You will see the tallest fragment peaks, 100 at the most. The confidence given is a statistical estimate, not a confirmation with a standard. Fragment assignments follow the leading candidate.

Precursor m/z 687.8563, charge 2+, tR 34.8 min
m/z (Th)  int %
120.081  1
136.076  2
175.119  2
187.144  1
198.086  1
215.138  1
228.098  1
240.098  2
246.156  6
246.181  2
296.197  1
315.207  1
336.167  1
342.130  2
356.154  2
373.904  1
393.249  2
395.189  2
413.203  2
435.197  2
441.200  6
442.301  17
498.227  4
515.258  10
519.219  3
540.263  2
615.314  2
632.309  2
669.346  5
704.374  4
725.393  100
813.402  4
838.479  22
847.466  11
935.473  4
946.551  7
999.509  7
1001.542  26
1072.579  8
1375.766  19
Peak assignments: 136.076 (Imm-Y), 175.119 (y1), 198.086 (b3-H2O), 246.156 (y2), 356.154 (b5-H2O), 498.227 (y5-NH3), 515.258 (y5), 519.219 (b6-H2O), 632.309 (b7-H2O), 725.393 (y7), 838.479 (y8), 1001.542 (y9), 1072.579 (y10)
Ranked matches:
1. GTGSAYLPLPGDAR [99%]
Modified residues: none; Formula: C60H95N17O20; Calculated mass: 1373.6939 Da; Mass error: +3.0 ppm; Matched intensity: 64%; Bond coverage: 7 of 13; From protein: Isopropylmalate dehydrogenase-like domain-containing protein (CHLRE_17g728800v5, A8J6V1); Protein's organism: Chlamydomonas reinhardtii; Neutral mass: 1373.698 Da; Stretches of unproven order: G1-S4, P8-L9, P10-D12

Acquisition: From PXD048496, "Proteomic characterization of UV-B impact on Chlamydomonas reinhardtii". This sample is of Chlamydomonas reinhardtii origin. Recorded for this sample: material: cells, membrane-enriched pellet; treatment: UV-B; time: 16 h; medium: High Salt Medium. Protease for the digest: trypsin. The instrument in this experiment was Q Exactive HF.